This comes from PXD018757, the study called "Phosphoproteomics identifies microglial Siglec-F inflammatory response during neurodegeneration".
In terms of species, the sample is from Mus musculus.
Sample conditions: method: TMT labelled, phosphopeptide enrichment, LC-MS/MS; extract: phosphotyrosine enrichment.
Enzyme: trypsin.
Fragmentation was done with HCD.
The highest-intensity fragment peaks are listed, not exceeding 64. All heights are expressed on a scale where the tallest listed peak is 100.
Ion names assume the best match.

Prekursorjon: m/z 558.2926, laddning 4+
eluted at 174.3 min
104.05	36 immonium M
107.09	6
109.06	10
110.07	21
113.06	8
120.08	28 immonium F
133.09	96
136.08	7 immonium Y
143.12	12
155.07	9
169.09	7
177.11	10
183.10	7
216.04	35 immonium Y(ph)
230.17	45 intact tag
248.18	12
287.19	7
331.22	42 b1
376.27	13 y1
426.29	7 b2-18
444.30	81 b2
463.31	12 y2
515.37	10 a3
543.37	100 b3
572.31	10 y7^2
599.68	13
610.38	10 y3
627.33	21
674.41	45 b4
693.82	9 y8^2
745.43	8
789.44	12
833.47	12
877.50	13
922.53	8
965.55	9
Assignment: [TMT6plex]-TLVMAVY[Phospho]DFDRFSK[TMT6plex] (prob. 99%)
Modifications: a TMT 6/10/11-plex tag on the N-terminus, phosphorylation on Y7 and a TMT 6/10/11-plex tag on K14 | Formula: C94[13C]8H159N20[15N]2O29PS | Monoisotopic mass: 2229.1311 Da | Protein match: Synaptotagmin-1 (Syt1, P46096) | Residues: 223-236 | Residues whose order the peaks leave open: A5-V6, D8-R11